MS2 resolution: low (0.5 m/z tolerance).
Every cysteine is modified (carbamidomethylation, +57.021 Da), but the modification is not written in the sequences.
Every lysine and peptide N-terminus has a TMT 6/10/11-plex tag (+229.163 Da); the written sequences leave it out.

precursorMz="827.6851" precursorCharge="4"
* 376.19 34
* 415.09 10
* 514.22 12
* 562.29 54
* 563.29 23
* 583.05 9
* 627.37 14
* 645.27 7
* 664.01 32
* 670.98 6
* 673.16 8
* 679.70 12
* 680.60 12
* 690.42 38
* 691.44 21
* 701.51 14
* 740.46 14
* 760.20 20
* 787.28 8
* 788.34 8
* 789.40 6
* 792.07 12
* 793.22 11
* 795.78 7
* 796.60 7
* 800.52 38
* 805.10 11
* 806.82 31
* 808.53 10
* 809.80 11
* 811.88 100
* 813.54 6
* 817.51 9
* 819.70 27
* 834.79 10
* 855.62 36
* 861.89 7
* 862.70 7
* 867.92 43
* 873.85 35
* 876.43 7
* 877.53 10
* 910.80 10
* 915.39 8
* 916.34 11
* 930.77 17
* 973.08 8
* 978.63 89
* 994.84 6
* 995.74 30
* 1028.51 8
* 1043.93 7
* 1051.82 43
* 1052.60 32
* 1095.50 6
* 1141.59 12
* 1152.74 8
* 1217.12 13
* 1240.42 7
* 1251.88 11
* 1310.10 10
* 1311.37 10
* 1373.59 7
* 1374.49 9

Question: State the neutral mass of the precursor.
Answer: The expression (m/z − 1.00728) × 4 evaluates to 3306.711 Da.

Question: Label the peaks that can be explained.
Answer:
m/z 376.19: y1 +K
m/z 562.29: y2 +W
m/z 690.42: y3 +Q
m/z 876.43: y5 +SV
m/z 679.70: b8++
m/z 760.20: b9++ +C
m/z 873.85: b11++ +NL
m/z 930.77: b12++ +N
m/z 994.84: b13++ +E
m/z 1051.82: b14++ +I
m/z 1310.10: b19++
m/z 1373.59: b20++ +Q
m/z 627.37: b2-NH3
m/z 563.29: y2 isotope
m/z 691.44: y3 isotope

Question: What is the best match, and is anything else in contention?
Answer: KGESEQQLCNLNEISNESVQWK 99%

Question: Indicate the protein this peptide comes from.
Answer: Peroxisomal ATPase PEX1 (PEX1, P24004), residues 373 to 394.

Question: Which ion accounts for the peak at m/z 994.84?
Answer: It is b13++ at m/z 994.84: the first 13 residues (KGESEQQLCNLNE), charge 2+.

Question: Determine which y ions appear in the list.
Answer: y1, y2, y3 and y5.

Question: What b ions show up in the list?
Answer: b8, b9, b11, b12, b13, b14, b19 and b20.